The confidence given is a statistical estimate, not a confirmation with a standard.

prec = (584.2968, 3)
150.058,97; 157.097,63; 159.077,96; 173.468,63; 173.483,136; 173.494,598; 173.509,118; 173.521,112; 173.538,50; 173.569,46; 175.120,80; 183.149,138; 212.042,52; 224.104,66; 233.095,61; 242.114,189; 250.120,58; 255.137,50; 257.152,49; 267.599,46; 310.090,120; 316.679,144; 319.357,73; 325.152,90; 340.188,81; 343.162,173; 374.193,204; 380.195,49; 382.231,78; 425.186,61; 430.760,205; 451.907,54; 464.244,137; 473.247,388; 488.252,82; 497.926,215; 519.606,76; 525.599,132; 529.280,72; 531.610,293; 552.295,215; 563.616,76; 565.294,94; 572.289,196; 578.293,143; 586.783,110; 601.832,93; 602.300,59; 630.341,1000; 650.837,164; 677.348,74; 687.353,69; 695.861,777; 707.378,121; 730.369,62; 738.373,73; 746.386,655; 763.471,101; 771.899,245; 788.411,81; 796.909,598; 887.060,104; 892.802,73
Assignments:
y1 +R 175.120
y5++ 316.679
y6++ +D 374.193
y8++ +LD 488.252
y9++ +K 552.295
y10++ +V 601.832
y11++ +G 630.341
y12++ +M 695.861
y13++ +T 746.386
y13+++ 497.926
y14++ +T 796.909
y14+++ 531.610
y15+++ +T 565.294
b2 +GT 159.077
y12-NH3++ 687.353
b3-H2O 242.114
b4-H2O 343.162
b12-H2O++ 586.783
p-H2O+++ 578.293
internal GV 157.097
internal TM 233.095
Proposed peptides:
#1 GTTTMGVKLDDATRER (prob. 0.99)
PTMs: none; Matched intensity: 53%; Bonds covered: 11 of 15; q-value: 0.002; Neutral mass: 1749.869 Da; Residues whose order the peaks leave open: L9-D10, A12-E15

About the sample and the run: Peptides were produced with trypsin as the protease. Peptide fragmentation: HCD.